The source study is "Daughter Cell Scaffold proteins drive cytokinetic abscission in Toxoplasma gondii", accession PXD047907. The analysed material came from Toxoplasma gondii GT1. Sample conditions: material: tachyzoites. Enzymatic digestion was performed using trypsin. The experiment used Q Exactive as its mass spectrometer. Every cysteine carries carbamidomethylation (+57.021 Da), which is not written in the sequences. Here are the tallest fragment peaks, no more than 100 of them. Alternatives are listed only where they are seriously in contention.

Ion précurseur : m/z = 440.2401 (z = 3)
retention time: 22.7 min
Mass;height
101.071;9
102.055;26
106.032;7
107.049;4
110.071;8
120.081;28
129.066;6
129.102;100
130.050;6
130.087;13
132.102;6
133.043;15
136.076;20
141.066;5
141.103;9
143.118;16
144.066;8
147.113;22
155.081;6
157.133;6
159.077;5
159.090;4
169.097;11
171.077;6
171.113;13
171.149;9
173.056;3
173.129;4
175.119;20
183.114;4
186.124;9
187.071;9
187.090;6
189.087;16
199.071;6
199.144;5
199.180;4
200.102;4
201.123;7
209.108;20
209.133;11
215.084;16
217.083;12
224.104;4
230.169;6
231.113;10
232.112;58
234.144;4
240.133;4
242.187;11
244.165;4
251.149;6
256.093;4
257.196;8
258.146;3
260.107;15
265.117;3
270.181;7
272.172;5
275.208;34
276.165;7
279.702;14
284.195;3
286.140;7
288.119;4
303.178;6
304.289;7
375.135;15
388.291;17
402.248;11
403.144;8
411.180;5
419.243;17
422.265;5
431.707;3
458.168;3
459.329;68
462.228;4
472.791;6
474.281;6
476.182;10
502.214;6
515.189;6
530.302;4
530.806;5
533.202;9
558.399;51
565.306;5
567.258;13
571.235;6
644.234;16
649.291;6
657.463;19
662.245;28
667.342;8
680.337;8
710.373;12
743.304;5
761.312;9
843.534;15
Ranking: {"CVDTGEVVAIKK": "99%"}
Modified residues: only the fixed ones
Chemical formula: C56H99N15O19S
Calculated mass: 1317.6962 Da
Mass error: +1.7 ppm
Cleavages seen: 10 of 11
Protein: Putative cell-cycle-associated protein kinase GSK (TGGT1_265330, A0A125YY75)
Precursor neutral mass: 1317.698 Da
Marked peaks: E immonium 102.055, y1-H2O 129.102, y1-NH3 130.087, a1 133.043, y1 147.113, y4++ 230.169, a2 232.112, y2-H2O 257.196, b2 260.107, internal VVA 270.181, y2 275.208, y5++ 279.702, internal VAI 284.195, internal GEV 286.140, internal TGE 288.119, b3 375.135, y3 388.291, internal DTGE 403.144, y8++ 422.265, b4-H2O 458.168, y4 459.329, y9++ 472.791, b4 476.182, b5-H2O 515.189, y10++ 530.302, y10++ isotope 530.806, b5 533.202, y5 558.399, b6-H2O 644.234, y6 657.463, b6 662.245, b7-H2O 743.304, b7 761.312, y8 843.534